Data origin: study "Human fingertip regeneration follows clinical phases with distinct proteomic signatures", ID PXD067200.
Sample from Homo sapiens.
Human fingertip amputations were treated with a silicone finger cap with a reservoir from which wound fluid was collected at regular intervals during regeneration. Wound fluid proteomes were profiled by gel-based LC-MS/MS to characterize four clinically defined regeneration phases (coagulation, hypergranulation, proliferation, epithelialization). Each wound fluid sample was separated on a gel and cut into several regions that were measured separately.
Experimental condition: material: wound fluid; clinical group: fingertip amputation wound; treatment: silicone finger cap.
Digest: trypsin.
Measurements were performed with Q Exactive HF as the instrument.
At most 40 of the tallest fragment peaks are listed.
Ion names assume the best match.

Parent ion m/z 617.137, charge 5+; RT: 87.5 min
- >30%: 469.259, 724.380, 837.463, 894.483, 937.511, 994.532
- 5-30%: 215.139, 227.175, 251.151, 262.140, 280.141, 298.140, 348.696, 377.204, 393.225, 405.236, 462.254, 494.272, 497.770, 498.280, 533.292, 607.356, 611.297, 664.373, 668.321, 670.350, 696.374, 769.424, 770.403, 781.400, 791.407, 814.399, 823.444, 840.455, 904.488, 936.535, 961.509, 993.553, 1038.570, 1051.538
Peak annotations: 215.139 int(TL), 227.175 b2, 251.151 int(HL), 262.140 y2, 280.141 int(AAH), 393.225 int(LAAH), 462.254 y4, 469.259 y9^2+, 533.292 y5, 611.297 b5, 670.350 y6, 724.380 b6, 769.424 y7, 770.403 y14^2+, 837.463 b7, 840.455 y8, 936.535 b8, 937.511 y9, 1038.570 y10
ID: LLSHC(cam)LLVTLAAHLPAE(cam)FTPAVHASLDK
Confidence: about even
Could also be: LLSHC(cam)LLVTLAAH(cam)LPAEFTPAVHASLDK - less likely; LLSH(cam)C(cam)LLVTLAAHLPAEFTPAVHASLDK - less likely
Measured neutral mass: 3080.649 Da